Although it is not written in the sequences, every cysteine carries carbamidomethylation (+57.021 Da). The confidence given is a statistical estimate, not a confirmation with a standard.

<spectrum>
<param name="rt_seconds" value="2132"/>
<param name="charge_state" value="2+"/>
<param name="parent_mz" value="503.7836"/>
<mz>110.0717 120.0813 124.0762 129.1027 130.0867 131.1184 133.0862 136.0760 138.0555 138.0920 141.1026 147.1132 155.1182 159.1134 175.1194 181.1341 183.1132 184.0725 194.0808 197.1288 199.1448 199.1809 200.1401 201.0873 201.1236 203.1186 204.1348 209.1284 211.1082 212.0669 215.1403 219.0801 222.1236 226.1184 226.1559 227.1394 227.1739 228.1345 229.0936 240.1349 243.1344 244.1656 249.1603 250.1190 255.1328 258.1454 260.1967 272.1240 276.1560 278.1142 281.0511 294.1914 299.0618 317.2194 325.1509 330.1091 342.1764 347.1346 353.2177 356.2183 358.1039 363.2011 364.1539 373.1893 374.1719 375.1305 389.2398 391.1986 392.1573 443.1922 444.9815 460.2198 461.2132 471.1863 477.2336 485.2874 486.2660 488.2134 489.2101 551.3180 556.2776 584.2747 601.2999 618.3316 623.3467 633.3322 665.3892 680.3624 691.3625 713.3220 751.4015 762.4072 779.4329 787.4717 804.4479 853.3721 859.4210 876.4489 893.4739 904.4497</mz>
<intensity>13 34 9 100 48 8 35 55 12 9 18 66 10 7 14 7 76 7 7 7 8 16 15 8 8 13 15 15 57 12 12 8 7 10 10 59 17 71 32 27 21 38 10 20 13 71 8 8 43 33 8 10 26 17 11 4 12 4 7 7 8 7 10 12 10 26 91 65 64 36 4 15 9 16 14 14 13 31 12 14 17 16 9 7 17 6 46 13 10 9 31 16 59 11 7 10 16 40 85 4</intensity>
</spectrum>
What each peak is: 147.1132 [y(1)]; 276.1560 [y(2)]; 389.2398 [y(3)]; 665.3892 [y(5)]; 779.4329 [y(6)]; 893.4739 [y(7)]; 228.1345 [b(2)]; 342.1764 [b(3)]; 618.3316 [b(5)]; 129.1027 [y(1)-18]; 130.0867 [y(1)-17]; 258.1454 [y(2)-18]; 762.4072 [y(6)-17]; 876.4489 [y(7)-17]; 211.1082 [b(2)-17]; 325.1509 [b(3)-17]; 488.2134 [b(4)-17]; 601.2999 [b(5)-17]; 200.1401 [a(2)]; 356.2183 [int LLE]; 391.1986 [int NYL]; 392.1573 [int NNY]; 136.0760 [imm. Y]
Plausible peptides:
1) INNYLLEK, 0.99
Mods: none | Precursor mass error: +3.1 ppm | Intensity explained: 48% | Bond coverage: 6 of 7 | Protein match: Unconventional myosin-Id (MYO1D, O94832) | Taxon: Homo sapiens | Measured neutral mass: 1005.553 Da | Stretches of unproven order: Y4-L5

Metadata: Material from Homo sapiens was analysed. Tandem mass spectra were obtained by HCD.